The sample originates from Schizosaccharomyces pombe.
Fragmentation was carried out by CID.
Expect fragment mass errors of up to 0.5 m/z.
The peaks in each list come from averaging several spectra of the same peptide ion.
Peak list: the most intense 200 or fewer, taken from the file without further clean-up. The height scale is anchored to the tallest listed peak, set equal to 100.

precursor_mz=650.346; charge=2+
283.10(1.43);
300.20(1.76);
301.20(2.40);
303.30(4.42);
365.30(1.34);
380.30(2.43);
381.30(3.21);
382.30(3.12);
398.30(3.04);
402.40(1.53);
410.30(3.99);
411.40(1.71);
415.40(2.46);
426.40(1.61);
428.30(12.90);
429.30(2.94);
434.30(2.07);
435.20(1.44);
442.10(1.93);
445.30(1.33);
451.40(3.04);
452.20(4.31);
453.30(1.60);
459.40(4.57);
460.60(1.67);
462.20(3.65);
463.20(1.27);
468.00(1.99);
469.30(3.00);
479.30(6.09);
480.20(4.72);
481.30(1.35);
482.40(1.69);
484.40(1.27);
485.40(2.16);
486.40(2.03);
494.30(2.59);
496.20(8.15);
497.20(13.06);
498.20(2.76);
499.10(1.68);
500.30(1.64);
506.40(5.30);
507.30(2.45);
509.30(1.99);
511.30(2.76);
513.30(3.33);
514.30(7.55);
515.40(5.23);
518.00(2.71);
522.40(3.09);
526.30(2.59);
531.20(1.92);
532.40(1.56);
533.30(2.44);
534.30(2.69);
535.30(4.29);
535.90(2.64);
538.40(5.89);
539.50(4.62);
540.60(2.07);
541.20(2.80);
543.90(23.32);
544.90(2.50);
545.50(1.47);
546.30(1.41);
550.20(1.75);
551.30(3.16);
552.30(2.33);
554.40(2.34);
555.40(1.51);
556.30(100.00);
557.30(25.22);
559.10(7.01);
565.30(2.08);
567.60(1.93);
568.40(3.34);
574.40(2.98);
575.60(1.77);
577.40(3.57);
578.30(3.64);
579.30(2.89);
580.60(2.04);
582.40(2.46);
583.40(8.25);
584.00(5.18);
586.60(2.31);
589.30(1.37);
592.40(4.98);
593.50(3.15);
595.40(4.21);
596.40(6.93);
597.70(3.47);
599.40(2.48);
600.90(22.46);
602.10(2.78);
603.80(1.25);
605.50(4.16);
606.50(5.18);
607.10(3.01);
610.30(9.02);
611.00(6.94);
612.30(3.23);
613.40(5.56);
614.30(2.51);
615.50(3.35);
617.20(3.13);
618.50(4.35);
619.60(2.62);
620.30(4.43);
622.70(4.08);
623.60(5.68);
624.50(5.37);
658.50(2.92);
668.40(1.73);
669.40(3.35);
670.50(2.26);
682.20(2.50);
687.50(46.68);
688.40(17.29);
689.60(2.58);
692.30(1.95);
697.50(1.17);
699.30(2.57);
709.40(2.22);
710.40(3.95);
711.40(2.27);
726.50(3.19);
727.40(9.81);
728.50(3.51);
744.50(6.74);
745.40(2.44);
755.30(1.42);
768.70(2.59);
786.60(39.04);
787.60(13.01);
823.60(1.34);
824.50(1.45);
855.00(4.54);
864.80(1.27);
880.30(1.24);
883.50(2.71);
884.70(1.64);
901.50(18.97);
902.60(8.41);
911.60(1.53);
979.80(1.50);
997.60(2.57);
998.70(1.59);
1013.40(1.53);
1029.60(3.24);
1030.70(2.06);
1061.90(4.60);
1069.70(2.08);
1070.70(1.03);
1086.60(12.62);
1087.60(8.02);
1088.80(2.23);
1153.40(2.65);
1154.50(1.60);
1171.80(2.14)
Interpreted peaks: y2 = 303.30 | y4 = 459.40 | y5 = 556.30 | y6 = 687.50 | y7 = 786.60 | y8 = 901.50 | y9 = 1029.60 | y10 = 1086.60 | y10^2 = 543.90 | y11^2 = 600.90 | b5 = 514.30 | b6 = 613.40 | b7 = 744.50 | b10 = 997.60 | b4-H2O = 381.30 | b5-H2O = 496.20 | b5-NH3 = 497.20 | b6-H2O = 595.40 | b7-NH3 = 727.40 | b5-NH3 isotope = 498.20 | y5 isotope = 557.30 | b6 isotope = 614.30 | y6 isotope = 688.40 | b7-NH3 isotope = 728.50 | b7 isotope = 745.40 | y7 isotope = 787.60 | y8 isotope = 902.60 | b10 isotope = 998.70 | y9 isotope = 1030.70 | y10 isotope = 1087.60
Top hit: VNGQDVMPGVRK
Certainty: secure
Alternative assignments: -
PTMs: none | Matched intensity: 52% | Bonds covered: 9 of 11 | Protein match: Glucose-6-phosphate isomerase (pgi1, P78917) | Residues: 118-129 | Residues whose order the peaks leave open: G9-V10, R11-K12